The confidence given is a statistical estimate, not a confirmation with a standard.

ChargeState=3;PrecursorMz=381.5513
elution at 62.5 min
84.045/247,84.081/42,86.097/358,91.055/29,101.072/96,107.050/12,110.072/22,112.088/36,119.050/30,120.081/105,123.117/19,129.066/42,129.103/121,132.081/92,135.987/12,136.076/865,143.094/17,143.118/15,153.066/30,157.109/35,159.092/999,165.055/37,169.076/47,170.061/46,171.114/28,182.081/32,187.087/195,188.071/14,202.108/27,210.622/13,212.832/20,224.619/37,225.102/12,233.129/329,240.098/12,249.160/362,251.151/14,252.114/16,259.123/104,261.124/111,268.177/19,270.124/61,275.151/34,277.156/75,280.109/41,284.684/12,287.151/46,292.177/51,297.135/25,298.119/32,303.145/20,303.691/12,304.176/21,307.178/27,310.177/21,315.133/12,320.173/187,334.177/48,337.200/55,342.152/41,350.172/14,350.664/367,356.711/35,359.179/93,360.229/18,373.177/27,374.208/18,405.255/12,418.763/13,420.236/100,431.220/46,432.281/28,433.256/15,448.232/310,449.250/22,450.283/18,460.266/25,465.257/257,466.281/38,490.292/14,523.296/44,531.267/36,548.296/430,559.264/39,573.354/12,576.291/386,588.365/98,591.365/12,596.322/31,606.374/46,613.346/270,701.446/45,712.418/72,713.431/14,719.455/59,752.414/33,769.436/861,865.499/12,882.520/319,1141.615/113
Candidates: {"PYLGVFRKY": "99%"}
Chemical formula: C57H83N13O12
Precursor error: +3.2 ppm
Share of listed intensity explained: 38%
Bonds covered: 8 of 8
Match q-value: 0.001
Protein: Receptor-type tyrosine-protein phosphatase O (PTPRO, Q16827)
Position in protein: 553-561
Residues whose order the peaks leave open: none
Marked peaks:
immonium K-NH3	84.08
immonium L/I	86.10
immonium R-NH3	112.09
immonium F	120.08
immonium Y	136.08
y1	182.08
a2	233.13
b2	261.12
y4++	307.18
y2	310.18
internal YLG	334.18
y5++	356.71
b3	374.21
y7-NH3++	433.26
y3-NH3	449.25
internal GVFR	460.27
y3	466.28
y8++	523.30
y4-NH3	596.32
y4	613.35
y5	712.42
y6-NH3	752.41
y6	769.44
y7-NH3	865.50
y7	882.52

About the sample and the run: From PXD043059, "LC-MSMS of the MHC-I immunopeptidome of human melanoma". Organism(s): Homo sapiens. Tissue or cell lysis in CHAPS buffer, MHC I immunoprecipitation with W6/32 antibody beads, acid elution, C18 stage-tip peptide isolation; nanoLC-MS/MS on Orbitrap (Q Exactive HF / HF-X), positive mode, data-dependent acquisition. Sample conditions: extract: MHC class I immunoprecipitated peptides. No enzymatic digestion preceded the measurement of these peptides.